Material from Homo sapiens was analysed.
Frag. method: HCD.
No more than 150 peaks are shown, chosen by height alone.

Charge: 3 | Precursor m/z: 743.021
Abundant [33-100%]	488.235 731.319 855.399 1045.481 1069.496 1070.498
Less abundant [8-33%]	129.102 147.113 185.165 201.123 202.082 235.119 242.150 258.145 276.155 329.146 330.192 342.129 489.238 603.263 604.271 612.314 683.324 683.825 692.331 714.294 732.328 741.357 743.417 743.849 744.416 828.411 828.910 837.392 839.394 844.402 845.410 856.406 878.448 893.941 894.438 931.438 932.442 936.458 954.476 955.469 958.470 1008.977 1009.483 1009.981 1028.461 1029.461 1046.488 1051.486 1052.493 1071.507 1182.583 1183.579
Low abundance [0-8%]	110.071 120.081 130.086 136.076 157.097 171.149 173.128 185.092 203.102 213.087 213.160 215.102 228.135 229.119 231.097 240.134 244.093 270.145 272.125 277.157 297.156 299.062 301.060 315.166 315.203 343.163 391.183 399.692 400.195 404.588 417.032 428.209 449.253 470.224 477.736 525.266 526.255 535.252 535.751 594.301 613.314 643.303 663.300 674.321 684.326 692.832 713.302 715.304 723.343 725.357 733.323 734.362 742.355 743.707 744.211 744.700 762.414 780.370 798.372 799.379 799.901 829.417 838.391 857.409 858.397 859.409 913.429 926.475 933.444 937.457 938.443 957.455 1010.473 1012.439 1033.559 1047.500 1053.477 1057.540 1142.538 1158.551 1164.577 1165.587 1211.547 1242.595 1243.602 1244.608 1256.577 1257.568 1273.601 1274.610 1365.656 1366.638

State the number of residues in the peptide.
Number of residues: 20.

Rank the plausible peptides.
HPLTYEGGVDLNSIQDPDEK
How sure: very strong

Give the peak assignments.
y(4) = 488.235, b(10) = 1069.496, b(8) = 855.399, y(6) = 731.319, y(9) = 1045.481, b(10) iso1 = 1070.498, y(5) = 603.263, y(8) = 931.438, b(9) = 954.476, b(8) iso1 = 856.406, y(2) = 276.155, y(6)-NH3 = 714.294, y(8) iso1 = 932.442, y(7) = 844.402, y(4) iso1 = 489.238, b(10)-H2O = 1051.486, b(10)-H2O iso1 = 1052.493, b(2) = 235.119, y(9) iso1 = 1046.488, y(6) iso1 = 732.328, internal SI = 201.123, b(6) = 741.357, y(9)-NH3 = 1028.461, b(8)-H2O = 837.392, b(11) iso1 = 1183.579, b(11) = 1182.583, b(13)-H2O 2+ = 683.324, y(2)-H2O = 258.145, b(13)-H2O 2+ iso1 = 683.825, y(7) iso1 = 845.410, b(9)-H2O = 936.458, b(10) iso2 = 1071.507, internal IQ = 242.150, y(5) iso1 = 604.271, internal PDE = 342.129, y(9)-NH3 iso1 = 1029.461, internal GGVD = 329.146, b(3)-H2O = 330.192, y(1)-H2O = 129.102, y(1) = 147.113, b(13) 2+ = 692.331, internal NS = 202.082, b(5) = 612.314, b(6) iso1 = 742.355, b(6)-H2O = 723.343, internal DP = 213.087, internal DL = 229.119, y(4)-H2O = 470.224, internal LNS = 315.166, y(6)-NH3 iso1 = 715.304, b(13) 2+ iso1 = 692.832, internal QD = 244.093, b(8)-H2O iso1 = 838.391, immonium H = 110.071, b(7)-H2O = 780.370, y(9) iso2 = 1047.500, internal GV = 157.097, b(7) = 798.372, y(1)-NH3 = 130.086, immonium Y = 136.076, internal LN = 228.135, b(13)-NH3 = 1366.638, internal GVD = 272.125, b(7) 2+ = 399.692, internal LNS-H2O = 297.156, y(8) iso2 = 933.444, b(10) 2+ = 535.252, internal VD = 215.102, b(13)-H2O = 1365.656, b(9)-H2O iso1 = 937.457, b(11)-H2O = 1164.577, internal SI-CO = 173.128, internal DLN = 343.163, y(3) = 391.183, b(4) = 449.253, b(10) 2+ iso1 = 535.751, b(11)-H2O iso1 = 1165.587, b(9) 2+ = 477.736, y(8)-H2O = 913.429, y(11) = 1273.601, a(9) = 926.475, b(8) iso2 = 857.409, y(11) iso1 = 1274.610, b(5) iso1 = 613.314, y(2) iso1 = 277.157, b(5)-H2O = 594.301, b(13)-H2O 2+ iso2 = 684.326, b(7) iso1 = 799.379, b(7) 2+ iso1 = 400.195, internal DP-CO = 185.092

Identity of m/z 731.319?
The annotation at m/z 731.319 is y(6), which stands for the last 6 residues (QDPDEK), charge 1+.

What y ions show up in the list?
y1, y2, y3, y4, y5, y6, y7, y8, y9 and y11.

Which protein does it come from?
Protein FAN (NSMAF, Q92636), residues 531 to 550.